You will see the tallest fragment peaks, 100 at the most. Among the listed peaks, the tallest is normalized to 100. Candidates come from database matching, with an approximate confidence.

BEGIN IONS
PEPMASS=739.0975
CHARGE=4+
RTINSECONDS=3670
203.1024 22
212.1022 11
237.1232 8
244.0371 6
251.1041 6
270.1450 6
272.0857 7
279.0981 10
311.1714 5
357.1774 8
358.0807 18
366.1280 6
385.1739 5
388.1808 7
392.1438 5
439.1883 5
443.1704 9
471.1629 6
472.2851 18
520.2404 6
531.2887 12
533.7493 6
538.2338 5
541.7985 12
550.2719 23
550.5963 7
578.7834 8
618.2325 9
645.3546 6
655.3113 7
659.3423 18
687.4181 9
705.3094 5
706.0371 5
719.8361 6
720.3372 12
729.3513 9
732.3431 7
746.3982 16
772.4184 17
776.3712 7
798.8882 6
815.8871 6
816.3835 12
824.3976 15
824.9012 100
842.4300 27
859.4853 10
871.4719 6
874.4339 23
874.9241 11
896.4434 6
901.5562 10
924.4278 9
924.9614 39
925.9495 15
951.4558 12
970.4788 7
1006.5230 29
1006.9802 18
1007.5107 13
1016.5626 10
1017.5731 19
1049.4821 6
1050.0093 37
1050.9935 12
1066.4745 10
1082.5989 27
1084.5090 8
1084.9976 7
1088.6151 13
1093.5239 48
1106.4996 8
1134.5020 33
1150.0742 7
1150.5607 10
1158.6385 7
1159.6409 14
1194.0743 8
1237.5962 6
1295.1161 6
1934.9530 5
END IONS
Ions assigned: 203.10 b2, 366.13 int. YDS, 533.75 y8 2+, 550.27 y13 3+, 655.31 y10 2+, 719.84 y11 2+, 729.35 y18 3+, 776.37 y12 2+, 815.89 y13-H2O 2+, 816.38 y13-NH3 2+, 824.90 y13 2+, 874.43 y14 2+, 924.96 y15 2+, 951.46 y7, 1050.01 y17 2+, 1084.51 y18-H2O 2+, 1085.00 y18-NH3 2+, 1093.52 y18 2+, 1150.07 y19 2+
Candidate: TTYDSSLSSYTVPLEKDN[Deamidated]SEEFRQR
Chance of being right: 0.75
Lower-ranked matches: TTYDSSLSSYTVPLEKDNSEEFRQ[Deamidated]R 0.15
Precursor neutral mass: 2952.361 Da

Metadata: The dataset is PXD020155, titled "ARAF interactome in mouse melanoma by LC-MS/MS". The sample was prepared from Mus musculus. The study asks which proteins bind ARAF in NRAS-mutated mouse melanoma cells. Endogenous ARAF was immunoprecipitated from ARAF-only cells (BRAF and CRAF double knockout, 5 replicates) and from control cells with shRNA knockdown of ARAF (4 replicates). The immune complexes were compared by label-free quantitative LC-MS/MS. Experimental condition: strain: NRAS-mutated mouse melanoma cells; material: cultured melanoma cells; medium: HAM F-12 with 10% fetal bovine serum; extract: anti-ARAF immunoprecipitation, on-bead tryptic digest. Digestion: trypsin. How were the spectra acquired? On Q Exactive HF-X, using HCD.